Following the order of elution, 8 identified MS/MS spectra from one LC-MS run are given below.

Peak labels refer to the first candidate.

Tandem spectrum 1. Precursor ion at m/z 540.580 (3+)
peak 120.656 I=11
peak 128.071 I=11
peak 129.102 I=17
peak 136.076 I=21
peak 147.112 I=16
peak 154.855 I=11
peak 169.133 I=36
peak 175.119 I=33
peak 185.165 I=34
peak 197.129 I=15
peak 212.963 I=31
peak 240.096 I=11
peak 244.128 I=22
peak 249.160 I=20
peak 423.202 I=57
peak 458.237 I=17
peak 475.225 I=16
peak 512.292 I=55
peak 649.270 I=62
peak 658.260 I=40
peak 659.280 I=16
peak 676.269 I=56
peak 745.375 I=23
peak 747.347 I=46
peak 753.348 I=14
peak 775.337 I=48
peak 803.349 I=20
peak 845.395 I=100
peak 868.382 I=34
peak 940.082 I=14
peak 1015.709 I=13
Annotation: y1 (175.119); y4 (475.225); y5 (649.270); y7 (845.395); y7^2 (423.202); b5 (676.269); b6 (775.337); y11-NH3^2 (659.280); b5-H2O (658.260); a6 (747.347); int VP-CO (169.133); int VP (197.129)
Match: REEC(pam)SVPVC(pam)GQDR - highly likely
Formula: C63H106N22O24S2 | Monoisotopic mass: 1618.7192 Da | Precursor neutral mass: 1618.718 Da

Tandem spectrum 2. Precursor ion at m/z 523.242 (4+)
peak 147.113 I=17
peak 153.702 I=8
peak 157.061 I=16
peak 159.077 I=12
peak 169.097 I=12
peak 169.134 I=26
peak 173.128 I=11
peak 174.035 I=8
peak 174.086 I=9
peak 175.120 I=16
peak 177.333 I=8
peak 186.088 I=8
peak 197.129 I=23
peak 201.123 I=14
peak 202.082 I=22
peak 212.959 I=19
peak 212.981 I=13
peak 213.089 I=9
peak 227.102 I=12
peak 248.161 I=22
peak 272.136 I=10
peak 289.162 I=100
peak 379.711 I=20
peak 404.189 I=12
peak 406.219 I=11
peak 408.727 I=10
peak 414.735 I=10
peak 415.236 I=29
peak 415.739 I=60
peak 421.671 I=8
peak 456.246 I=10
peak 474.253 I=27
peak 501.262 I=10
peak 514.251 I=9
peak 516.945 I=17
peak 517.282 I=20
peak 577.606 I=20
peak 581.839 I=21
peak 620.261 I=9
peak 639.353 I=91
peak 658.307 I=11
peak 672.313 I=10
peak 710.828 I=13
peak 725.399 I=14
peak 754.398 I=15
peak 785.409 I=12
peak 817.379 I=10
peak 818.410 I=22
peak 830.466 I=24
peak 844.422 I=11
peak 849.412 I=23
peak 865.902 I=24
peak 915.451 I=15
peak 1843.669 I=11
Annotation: y1 (147.113); y2 (248.161); y4 (474.253); y7 (830.466); y7^2 (415.739); y13^2 (817.379); y14^2 (865.902); y14^3 (577.606); b2 (159.077); y4-H2O (456.246)
Match: ASNSPDVC(pam)HDYEVKPETK - highly likely
Formula: C88H136N24O33S | Monoisotopic mass: 2088.9422 Da | Precursor neutral mass: 2088.939 Da

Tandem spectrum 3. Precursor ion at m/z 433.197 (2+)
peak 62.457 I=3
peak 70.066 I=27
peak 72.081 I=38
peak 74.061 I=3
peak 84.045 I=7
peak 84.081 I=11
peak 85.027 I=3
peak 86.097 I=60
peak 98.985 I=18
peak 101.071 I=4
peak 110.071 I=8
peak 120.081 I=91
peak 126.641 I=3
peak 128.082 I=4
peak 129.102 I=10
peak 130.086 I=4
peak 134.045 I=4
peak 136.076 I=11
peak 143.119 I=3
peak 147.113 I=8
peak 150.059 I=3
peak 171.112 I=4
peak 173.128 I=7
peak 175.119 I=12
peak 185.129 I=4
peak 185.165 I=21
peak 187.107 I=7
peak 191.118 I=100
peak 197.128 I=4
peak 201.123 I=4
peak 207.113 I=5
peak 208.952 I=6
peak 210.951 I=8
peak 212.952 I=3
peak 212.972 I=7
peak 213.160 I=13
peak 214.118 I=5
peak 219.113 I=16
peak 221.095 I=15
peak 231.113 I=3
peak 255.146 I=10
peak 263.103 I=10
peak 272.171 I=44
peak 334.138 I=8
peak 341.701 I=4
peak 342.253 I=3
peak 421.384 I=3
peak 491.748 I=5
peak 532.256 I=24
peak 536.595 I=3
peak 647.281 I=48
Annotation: y1 (175.119); y2 (272.171); y4 (532.256); y5 (647.281); b2 (219.113); b3 (334.138); y2-NH3 (255.146); a2 (191.118); int FD (263.103); P immonium (70.066); E-H2O immonium (84.045); F immonium (120.081)
Match: AFDMEPR - highly likely
Formula: C37H56N10O12S | Monoisotopic mass: 864.3800 Da | Precursor neutral mass: 864.379 Da

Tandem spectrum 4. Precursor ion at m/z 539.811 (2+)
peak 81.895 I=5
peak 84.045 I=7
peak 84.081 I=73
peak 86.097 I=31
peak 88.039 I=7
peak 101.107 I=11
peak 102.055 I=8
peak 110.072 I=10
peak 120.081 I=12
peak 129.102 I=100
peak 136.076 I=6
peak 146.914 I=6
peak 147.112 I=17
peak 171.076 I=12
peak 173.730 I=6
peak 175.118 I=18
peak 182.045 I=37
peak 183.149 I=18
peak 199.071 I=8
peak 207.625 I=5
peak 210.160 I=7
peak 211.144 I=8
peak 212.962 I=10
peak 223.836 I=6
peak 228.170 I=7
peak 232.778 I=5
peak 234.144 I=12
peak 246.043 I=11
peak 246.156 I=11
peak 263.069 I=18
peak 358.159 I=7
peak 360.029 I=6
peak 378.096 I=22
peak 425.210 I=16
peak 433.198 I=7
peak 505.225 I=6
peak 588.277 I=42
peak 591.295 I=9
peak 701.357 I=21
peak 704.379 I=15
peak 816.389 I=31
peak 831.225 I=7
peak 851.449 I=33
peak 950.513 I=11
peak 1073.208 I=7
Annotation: y1 (147.112); y2 (234.144); y5 (591.295); y6 (704.379); y7 (851.449); y8 (950.513); b2 (228.170); y1-H2O (129.102); b2-H2O (210.160); b2-NH3 (211.144); a1 (101.107); int IED (358.159); int FIED (505.225); E-H2O immonium (84.045); K-NH3 immonium (84.081); L/I immonium (86.097); D immonium (88.039); E immonium (102.055); F immonium (120.081)
Match: KVFIEDISK - almost certain
Formula: C50H83N11O15 | Monoisotopic mass: 1077.6070 Da | Precursor neutral mass: 1077.607 Da
Apparently also in the isolation window: DM(ox)DLYSYR, charge 2, m/z 539.73; its peaks: y1 (175.118); b2 (263.069); b3 (378.096); y3 (425.210); y4 (588.277); y5 (701.357); y6 (816.389)

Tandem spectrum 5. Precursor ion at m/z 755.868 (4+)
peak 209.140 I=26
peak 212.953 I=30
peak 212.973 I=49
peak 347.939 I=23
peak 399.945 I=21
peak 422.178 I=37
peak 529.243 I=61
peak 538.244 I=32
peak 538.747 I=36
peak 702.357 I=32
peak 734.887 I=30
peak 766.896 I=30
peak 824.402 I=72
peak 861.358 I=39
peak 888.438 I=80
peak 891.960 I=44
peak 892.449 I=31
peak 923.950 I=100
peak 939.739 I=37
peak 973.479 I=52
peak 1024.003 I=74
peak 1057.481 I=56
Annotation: y13^2 (702.357); y14^2 (766.896); y15^2 (824.402); y16^2 (888.438); y17^2 (923.950); y18^2 (973.479); y19^2 (1024.003); b8 (861.358); b10^2 (538.244); y14-CH4SO^2 (734.887); b8-H2O^2 (422.178); b10-H2O (1057.481); b10-H2O^2 (529.243); b10^2 iso1 (538.747)
Match: DDKGTEQSITVAQDEGIRPNTTM(ox)EGLAK - highly likely
Formula: C123H206N36O50S | Monoisotopic mass: 3019.4404 Da | Precursor neutral mass: 3019.443 Da

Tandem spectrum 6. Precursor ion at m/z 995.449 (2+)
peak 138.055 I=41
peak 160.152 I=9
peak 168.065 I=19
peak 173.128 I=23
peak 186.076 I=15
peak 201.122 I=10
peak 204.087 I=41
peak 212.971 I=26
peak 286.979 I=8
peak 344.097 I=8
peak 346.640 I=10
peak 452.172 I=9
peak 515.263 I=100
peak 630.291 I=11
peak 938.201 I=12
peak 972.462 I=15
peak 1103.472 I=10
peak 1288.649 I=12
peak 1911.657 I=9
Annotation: y4 (515.263); y5 (630.291); y9 (1103.472); b2 (201.122); a2 (173.128)
Match: TVENGSDALMNLDDPPC(pam)K - highly likely
Formula: C81H132N22O32S2 | Monoisotopic mass: 1988.8819 Da | Precursor neutral mass: 1988.883 Da

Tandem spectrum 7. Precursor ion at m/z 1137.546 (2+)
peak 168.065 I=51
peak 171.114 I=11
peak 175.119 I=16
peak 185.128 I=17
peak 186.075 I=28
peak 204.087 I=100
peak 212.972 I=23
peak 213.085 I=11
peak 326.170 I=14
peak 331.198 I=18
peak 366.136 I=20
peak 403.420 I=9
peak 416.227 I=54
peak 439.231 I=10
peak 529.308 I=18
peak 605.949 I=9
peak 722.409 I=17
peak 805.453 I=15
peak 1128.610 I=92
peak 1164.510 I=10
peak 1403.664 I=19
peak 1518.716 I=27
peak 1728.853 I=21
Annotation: y1 (175.119); y4 (416.227); y5 (529.308); y7 (805.453); y10 (1128.610); y13 (1518.716); y15 (1728.853); b2 (171.114); int DP (213.085); int DPI (326.170)
Match: GLEMDPIDC(pam)TPPEYILPGSR - highly likely
Formula: C99H156N24O33S2 | Monoisotopic mass: 2273.0708 Da | Precursor neutral mass: 2273.077 Da

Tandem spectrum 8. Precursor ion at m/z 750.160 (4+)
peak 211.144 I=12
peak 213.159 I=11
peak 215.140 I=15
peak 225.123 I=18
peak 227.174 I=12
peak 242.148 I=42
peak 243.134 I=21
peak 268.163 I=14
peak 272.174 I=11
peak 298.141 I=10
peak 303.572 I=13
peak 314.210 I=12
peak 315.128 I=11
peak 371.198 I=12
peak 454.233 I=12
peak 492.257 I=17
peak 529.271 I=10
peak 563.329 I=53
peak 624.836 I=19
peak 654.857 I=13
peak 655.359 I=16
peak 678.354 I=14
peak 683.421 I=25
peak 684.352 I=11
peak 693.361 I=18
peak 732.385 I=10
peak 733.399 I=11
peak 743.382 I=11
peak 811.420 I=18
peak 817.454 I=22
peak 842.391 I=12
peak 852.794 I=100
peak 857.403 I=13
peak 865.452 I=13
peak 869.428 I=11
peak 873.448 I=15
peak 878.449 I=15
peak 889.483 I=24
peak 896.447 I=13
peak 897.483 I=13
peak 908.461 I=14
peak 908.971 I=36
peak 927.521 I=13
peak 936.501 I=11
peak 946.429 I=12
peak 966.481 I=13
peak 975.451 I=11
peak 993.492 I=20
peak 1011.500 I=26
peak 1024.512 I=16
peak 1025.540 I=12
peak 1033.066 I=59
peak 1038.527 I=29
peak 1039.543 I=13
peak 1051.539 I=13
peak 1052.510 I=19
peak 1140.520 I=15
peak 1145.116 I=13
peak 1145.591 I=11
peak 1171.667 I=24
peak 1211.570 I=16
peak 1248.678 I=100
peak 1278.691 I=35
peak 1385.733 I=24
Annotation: y6 (811.420); y8 (1038.527); y10 (1248.678); y10^2 (624.836); y11 (1385.733); y11^2 (693.361); y17^2 (1033.066); y19^2 (1145.116); y22^2 (1278.691); y22^3 (852.794); b3 (314.210); b11 (1145.591); y3-NH3 (371.198); y7-NH3^2 (454.233); y11-H2O^2 (684.352); int PGI (268.163); int PGISH (492.257)
Match: TVIQPGISHPDIQLLHPINLEFFVNR - highly likely
Formula: C139H217N37O37 | Monoisotopic mass: 2996.6236 Da | Precursor neutral mass: 2996.611 Da

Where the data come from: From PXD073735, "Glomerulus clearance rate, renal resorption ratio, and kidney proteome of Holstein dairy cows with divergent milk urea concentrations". Sample: Bos taurus. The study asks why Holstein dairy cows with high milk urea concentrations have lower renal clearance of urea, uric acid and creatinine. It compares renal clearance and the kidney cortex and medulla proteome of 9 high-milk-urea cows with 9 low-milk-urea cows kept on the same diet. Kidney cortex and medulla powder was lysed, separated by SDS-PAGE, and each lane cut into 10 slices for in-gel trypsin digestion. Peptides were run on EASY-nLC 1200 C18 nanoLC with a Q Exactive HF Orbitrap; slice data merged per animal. The sample: strain: German Holstein; material: kidney cortex and medulla; medium: total mixed ration, 15% crude protein. Digestion: trypsin. Recorded on Q Exactive HF.